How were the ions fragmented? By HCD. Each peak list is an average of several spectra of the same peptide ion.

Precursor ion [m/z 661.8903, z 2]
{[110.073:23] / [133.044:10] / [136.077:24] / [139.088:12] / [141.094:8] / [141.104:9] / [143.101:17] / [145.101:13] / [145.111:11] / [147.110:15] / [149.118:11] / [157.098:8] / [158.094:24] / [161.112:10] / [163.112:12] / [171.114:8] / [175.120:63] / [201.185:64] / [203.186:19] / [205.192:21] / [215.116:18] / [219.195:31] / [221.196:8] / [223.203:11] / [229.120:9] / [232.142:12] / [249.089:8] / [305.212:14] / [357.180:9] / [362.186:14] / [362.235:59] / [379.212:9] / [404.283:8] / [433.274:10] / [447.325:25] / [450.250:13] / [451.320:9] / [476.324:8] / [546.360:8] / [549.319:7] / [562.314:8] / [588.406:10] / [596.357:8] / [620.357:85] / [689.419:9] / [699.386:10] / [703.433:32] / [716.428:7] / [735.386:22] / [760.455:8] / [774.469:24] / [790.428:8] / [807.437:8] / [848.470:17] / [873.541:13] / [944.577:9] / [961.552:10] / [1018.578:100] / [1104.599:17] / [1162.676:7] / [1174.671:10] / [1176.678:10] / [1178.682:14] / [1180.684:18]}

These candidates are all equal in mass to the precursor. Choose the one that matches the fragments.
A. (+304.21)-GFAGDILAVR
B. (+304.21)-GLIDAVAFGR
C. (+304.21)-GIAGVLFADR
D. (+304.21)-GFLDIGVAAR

Final answer: B, (+304.21)-GLIDAVAFGR. Matched b and y ions stand at 3 for A, 15 for B, 5 for C and 3 for D.

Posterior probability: 0.99
Annotated peaks:
175.120: y1
232.142: y2
379.212: y3
450.250: y4
549.319: y5
620.357: y6
735.386: y7
848.470: y8
961.552: y9
362.235: b1
588.406: b3
703.433: b4
774.469: b5
873.541: b6
944.577: b7
158.094: y1-NH3
215.116: y2-NH3
362.186: y3-NH3
447.325: a2
171.114: int. AV
229.120: int. ID
357.180: int. DAVA
305.212: whole tag